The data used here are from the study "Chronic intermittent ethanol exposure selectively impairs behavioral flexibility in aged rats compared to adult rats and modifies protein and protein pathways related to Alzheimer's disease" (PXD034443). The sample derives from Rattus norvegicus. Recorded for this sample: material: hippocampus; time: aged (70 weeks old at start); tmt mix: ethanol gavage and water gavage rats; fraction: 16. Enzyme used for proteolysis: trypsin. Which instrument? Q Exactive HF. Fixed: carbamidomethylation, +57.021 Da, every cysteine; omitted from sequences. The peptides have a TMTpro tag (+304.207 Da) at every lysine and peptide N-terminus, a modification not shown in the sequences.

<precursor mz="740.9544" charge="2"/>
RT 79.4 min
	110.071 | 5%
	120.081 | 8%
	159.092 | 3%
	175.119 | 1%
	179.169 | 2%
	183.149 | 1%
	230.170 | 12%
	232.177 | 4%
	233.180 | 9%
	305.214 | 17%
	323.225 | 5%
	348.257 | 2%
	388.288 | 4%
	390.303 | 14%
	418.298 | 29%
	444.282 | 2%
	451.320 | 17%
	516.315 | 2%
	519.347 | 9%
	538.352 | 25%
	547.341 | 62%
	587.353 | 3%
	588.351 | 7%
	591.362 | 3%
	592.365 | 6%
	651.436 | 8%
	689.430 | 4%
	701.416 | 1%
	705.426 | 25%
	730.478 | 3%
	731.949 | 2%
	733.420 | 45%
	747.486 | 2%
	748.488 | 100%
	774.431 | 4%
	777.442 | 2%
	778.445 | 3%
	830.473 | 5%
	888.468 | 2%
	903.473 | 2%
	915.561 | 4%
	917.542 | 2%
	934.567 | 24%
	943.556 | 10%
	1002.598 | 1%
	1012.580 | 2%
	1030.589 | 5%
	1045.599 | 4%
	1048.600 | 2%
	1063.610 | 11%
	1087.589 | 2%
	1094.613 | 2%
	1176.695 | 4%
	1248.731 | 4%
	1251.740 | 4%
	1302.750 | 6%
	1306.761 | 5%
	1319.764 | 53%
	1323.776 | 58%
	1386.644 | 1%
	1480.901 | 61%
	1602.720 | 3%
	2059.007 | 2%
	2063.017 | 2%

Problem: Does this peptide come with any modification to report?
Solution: Modifications to report: none.

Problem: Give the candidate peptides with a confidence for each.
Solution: LEWPLSK (0.99)

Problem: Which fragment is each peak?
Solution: 159.09: W immonium | 305.21: tag ion | 390.30: a1 | 418.30: b1 | 451.32: y1 | 519.35: a2 | 538.35: y2 | 547.34: b2 | 651.44: y3 | 705.43: a3 | 730.48: y4-18 | 731.95: precursor-18^2 | 733.42: b3 | 748.49: y4 | 830.47: b4 | 915.56: a5 | 917.54: y5-17 | 934.57: y5 | 943.56: b5 | 1002.60: a6 | 1012.58: b6-18 | 1030.59: b6 | 1045.60: y6-18 | 1063.61: y6 | 1480.90: precursor

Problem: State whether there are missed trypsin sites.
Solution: Count: 0.

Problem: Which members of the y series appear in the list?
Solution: y1, y2, y3, y4, y5 and y6.

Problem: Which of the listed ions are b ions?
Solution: b1, b2, b3, b4, b5 and b6.